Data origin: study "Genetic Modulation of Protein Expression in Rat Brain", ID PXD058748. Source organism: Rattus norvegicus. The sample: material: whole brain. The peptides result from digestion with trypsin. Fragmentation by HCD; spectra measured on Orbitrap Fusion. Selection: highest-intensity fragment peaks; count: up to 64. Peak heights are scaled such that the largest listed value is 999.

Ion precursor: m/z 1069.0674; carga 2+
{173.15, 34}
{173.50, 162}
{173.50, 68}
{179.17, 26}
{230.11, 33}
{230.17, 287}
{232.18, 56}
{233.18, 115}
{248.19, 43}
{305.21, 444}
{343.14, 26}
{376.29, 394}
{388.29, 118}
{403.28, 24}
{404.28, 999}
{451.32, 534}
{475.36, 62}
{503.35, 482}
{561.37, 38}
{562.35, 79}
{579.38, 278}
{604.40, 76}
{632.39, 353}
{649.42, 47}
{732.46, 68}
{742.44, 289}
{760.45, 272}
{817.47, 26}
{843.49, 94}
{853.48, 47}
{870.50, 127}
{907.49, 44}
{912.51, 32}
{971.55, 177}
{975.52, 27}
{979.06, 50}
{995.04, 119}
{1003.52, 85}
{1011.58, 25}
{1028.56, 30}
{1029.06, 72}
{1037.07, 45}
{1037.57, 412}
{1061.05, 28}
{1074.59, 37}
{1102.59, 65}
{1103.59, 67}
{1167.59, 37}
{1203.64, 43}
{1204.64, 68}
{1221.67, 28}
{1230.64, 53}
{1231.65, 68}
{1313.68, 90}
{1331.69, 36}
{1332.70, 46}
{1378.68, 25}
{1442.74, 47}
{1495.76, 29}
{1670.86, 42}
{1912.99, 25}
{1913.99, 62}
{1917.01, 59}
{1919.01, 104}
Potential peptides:
#1 (tmtpro)-VVEQM(ox)C(cam)VTQYQK(tmtpro) 99%
Modified residues: a TMTpro tag on the N-terminus, oxidation on M5, carbamidomethylation on C6 and a TMTpro tag on K12 | Chemical formula: C80[13C]14H155N19[15N]4O28S2 | Calculated mass: 2136.1204 Da | Mass error: -0.1 ppm | Matched intensity: 70% | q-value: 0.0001 | Protein: Major prion protein (Prnp, P13852) | Residues: 209-220 | Order not shown by the fragments: C6-V7
Matched peaks: y1 451.32; y2 579.38; y3 742.44; y4 870.50; y5 971.55; y7 1230.64; b1 404.28; b2 503.35; b3 632.39; b4 760.45; b5 907.49; y2-H2O 561.37; y2-NH3 562.35; y4-NH3 853.48; y8-CH4SO 1313.68; b5-CH4SO 843.49; b6-CH4SO 1003.52; b7-CH4SO 1102.59; b8-CH4SO 1203.64; b9-CH4SO 1331.69; b9-NH3 1378.68; a1 376.29; a2 475.36; a3 604.40; a4 732.46; p-CH4SO²⁺ 1037.07; int TQ 230.11; intact tag 305.21; b7-CH4SO M+1 1103.59; y7 M+1 1231.65; b9-CH4SO M+1 1332.70